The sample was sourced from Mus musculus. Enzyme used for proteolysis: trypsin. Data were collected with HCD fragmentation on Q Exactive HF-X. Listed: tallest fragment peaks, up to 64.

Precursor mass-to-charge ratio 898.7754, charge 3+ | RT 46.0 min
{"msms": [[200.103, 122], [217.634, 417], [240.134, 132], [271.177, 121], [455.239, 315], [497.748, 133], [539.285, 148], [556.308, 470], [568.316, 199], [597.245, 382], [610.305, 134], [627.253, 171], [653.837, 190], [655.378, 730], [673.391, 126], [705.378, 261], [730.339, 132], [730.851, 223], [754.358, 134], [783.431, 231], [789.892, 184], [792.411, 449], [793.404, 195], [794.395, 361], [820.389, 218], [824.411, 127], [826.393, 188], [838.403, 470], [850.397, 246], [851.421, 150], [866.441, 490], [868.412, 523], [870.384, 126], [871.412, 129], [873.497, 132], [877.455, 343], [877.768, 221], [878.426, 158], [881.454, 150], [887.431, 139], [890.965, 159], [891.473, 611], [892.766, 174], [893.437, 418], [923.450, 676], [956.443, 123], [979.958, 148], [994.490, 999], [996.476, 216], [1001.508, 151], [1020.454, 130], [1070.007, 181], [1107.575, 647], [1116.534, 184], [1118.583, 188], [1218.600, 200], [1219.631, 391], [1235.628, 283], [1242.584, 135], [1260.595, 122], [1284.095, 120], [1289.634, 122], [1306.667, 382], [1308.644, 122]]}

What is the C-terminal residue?
It is lysine (K).

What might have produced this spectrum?
KENALVQM[Oxidation]ADGSQAQLAMSHLNGHK, 99%

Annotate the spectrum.
200.103 internal QA | 240.134 b2-18 | 455.239 y4 | 497.748 y9^2 | 539.285 b5-17 | 556.308 b5 | 568.316 y5 | 653.837 y12^2 | 655.378 b6 | 705.378 y6 | 730.339 b14^2 | 783.431 b7 | 789.892 y15^2 | 792.411 y7 | 838.403 y16-18^2 | 892.766 precursor-18^3 | 923.450 y8 | 956.443 y18^2 | 994.490 y9 | 1001.508 b9 | 1070.007 y20^2 | 1107.575 y10 | 1116.534 b10 | 1218.600 y11-17 | 1235.628 y11 | 1242.584 b12-18 | 1260.595 b12 | 1289.634 y12-17 | 1306.667 y12